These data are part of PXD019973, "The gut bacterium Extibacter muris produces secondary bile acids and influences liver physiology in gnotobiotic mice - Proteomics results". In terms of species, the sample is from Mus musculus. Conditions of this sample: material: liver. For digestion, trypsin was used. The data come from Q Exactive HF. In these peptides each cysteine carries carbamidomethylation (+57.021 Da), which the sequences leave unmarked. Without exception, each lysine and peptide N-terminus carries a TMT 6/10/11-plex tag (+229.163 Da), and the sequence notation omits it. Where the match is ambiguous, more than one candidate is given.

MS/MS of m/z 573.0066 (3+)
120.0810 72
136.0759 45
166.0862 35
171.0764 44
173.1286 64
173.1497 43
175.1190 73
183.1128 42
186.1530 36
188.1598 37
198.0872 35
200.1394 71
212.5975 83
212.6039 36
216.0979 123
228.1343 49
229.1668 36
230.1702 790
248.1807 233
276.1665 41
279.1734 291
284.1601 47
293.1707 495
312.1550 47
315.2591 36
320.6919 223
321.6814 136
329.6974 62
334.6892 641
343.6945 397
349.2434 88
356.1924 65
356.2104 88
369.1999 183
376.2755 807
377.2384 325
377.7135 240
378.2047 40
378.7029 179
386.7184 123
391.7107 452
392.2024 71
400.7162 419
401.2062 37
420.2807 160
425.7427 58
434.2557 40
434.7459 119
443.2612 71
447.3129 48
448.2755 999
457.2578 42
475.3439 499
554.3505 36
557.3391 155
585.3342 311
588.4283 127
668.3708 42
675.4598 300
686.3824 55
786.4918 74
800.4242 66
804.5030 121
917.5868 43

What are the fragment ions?
b2 (448.28); y1 (376.28); intact tag (230.17); b4-H2O++ (334.69); y2 (475.34); b3++ (293.17); b5-H2O++ (391.71); b5++ (400.72); b4++ (343.69); b1 (377.24); b3 (585.33); y4 (675.46); a2 (420.28); a3 (557.34); y3 (588.43); TN internal (216.10); y5 (804.50); a1 (349.24); y5-H2O (786.49); imm F (120.08); b5-NH3++ (392.20); NI-CO internal (200.14); b5 (800.42); b4 (686.38); NI internal (228.13); y6 (917.59); b4-H2O (668.37); b6++ (457.26); TN-H2O internal (198.09)

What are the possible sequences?
1. FAHTNIESLVK [99%]

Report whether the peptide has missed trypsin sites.
None.

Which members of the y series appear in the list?
y1, y2, y3, y4, y5 and y6.

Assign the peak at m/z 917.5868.
The peak at m/z 917.5868 is assigned to y6, which represents the last 6 residues (IESLVK), charge 1+.